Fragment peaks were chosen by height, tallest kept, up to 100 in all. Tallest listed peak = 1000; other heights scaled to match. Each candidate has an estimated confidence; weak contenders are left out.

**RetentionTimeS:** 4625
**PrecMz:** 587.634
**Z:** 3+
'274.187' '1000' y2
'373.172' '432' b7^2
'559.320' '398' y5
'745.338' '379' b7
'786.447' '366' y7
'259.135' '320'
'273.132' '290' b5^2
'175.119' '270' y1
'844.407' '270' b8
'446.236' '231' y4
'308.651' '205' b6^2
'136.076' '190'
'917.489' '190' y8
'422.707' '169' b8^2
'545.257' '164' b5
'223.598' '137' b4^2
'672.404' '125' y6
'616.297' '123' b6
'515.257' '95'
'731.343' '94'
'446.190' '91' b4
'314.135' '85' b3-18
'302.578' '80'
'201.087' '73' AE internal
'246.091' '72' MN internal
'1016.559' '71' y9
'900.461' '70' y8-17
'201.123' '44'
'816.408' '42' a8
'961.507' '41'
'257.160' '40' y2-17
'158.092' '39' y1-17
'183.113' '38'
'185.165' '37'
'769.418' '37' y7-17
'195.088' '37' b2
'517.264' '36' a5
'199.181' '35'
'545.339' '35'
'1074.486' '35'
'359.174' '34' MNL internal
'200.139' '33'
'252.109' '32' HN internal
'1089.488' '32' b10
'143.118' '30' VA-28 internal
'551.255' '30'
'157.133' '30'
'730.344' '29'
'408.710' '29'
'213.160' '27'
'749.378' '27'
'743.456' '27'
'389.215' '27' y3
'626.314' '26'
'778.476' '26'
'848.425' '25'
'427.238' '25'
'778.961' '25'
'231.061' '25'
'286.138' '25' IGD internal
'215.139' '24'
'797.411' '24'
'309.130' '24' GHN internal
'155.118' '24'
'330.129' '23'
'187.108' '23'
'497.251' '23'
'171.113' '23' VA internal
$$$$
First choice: HGHNVAEVMNLIGDVR
Posterior probability: 0.99
Also possible: n/a
Molecular formula: C74H121N25O23S | Cleavages seen: 13 of 15 | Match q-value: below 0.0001 | Protein match: ribose-phosphate diphosphokinase (KK1_019767, A0A151U8B6) | Residues: 247-262 | Protein's organism: Cajanus cajan | Order not fixed by the main ion series: H1-G2, H3-N4

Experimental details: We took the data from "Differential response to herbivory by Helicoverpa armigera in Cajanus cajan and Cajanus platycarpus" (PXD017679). Taxon: Cajanus cajan. Proteolytic enzyme: trypsin. The measurements were made on Q Exactive HF.